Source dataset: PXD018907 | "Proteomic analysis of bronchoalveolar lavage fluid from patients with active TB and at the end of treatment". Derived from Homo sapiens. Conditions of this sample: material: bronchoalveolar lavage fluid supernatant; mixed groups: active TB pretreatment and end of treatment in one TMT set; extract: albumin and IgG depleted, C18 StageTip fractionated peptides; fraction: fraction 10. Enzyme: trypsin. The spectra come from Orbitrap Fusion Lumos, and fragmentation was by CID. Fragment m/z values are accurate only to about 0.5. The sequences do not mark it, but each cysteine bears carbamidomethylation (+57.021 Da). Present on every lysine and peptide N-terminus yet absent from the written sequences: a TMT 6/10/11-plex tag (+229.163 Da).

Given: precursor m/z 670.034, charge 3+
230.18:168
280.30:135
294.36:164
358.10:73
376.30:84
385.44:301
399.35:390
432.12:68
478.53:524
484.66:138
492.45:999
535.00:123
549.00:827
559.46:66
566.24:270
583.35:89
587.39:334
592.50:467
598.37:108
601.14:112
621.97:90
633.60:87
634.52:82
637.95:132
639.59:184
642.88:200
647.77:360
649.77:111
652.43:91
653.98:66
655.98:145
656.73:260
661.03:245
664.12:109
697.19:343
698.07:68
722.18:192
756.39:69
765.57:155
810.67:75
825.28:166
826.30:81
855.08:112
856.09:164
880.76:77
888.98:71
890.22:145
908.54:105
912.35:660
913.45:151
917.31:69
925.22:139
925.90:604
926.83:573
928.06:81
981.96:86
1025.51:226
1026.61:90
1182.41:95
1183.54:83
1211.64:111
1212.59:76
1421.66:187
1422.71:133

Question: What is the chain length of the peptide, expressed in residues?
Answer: Peptide length = 13 residues.

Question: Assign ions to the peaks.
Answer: y5+ = 566.24, y6+ +M = 697.19, y7+ +Q = 825.28, y8+ +S = 912.35, y9+ +L = 1025.51, y10+ +W = 1211.64, y12+ +PI = 1421.66, b1+ +K = 587.39, b1++ = 294.36, b3++ +PI = 399.35, b4++ +W = 492.45, b5++ +L = 549.00, b6++ +S = 592.50, b7++ +Q = 656.73, b8++ +M = 722.18, b9++ +S = 765.57, b11++ +CS = 888.98, b12++ +G = 917.31, y11-H2O++ = 653.98, b6-H2O++ = 583.35, b9-H2O++ = 756.39, b12-H2O++ = 908.54, a1+ = 559.46, parent-H2O+++ = 664.12, y6+ iso1 = 698.07, y7+ iso1 = 826.30, y8+ iso1 = 913.45, y9+ iso1 = 1026.61, y10+ iso1 = 1212.59, y12+ iso1 = 1422.71

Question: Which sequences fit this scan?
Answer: KPIWLSQMSCSGR - secure